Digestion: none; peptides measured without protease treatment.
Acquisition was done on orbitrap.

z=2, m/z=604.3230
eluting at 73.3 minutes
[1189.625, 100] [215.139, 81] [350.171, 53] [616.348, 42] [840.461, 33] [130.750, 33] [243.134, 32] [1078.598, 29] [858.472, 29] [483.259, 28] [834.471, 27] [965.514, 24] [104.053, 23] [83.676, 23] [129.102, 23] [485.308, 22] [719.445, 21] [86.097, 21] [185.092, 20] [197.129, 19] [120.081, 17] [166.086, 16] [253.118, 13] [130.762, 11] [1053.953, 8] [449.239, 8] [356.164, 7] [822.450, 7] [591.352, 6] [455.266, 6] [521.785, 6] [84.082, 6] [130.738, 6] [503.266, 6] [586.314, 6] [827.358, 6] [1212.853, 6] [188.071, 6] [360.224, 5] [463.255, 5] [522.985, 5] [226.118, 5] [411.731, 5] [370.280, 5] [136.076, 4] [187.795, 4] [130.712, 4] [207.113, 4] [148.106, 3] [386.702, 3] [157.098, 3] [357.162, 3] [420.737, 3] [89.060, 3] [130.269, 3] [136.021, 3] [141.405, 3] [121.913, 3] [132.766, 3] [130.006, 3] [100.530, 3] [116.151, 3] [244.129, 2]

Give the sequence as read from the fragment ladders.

The uncharged mass of the precursor at m/z 604.3230 (2+) is 1206.631 Da.

Stepping through the y ions from the C-terminus, beginning from water plus a proton (19.018):
y1 166.086: +147.068 = F
y2 253.118: +87.032 = S
y3 350.171: +97.053 = P
y4 463.255: +113.084 = L/I
y5 591.352: +128.097 = K
y6 719.445: +128.093 = K
y7 834.471: +115.026 = D
y8 965.514: +131.043 = M
y9 1078.598: +113.084 = L/I
Remaining mass between the last y ion and MH+: 129.04 = E

Start at 1.007 (a proton) and follow the b series from the N-terminus:
b2 243.134: +242.127 = a gap (could be E + L/I, or K + N, in either order)
b? 858.472: +615.338 = a gap (residues unknown)
Between the last b ion and the whole peptide (MH+ - H2O): 331.16 = a gap (residues unknown)

Assigned peptide ELMDKKLPSF, theoretical mass 1206.632 Da. Caveat: nothing in these steps tells L from I.

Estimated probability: 99%
Fragment assignments: 84.082 = imm. K-NH3, 86.097 = imm. L/I, 104.053 = imm. M, 120.081 = imm. F, 157.098 = int(PS-CO), 166.086 = y1, 185.092 = int(PS), 215.139 = a2, 243.134 = b2, 244.129 = int(DK), 253.118 = y2, 350.171 = y3, 356.164 = b3-H2O, 360.224 = y6 2+, 370.280 = int(KKL), 420.737 = b7-H2O 2+, 463.255 = y4, 483.259 = y8 2+, 485.308 = int(DKKL), 503.266 = int(MDKK), 521.785 = b9 2+, 591.352 = y5, 719.445 = y6, 834.471 = y7, 840.461 = b7-H2O, 858.472 = b7, 965.514 = y8, 1078.598 = y9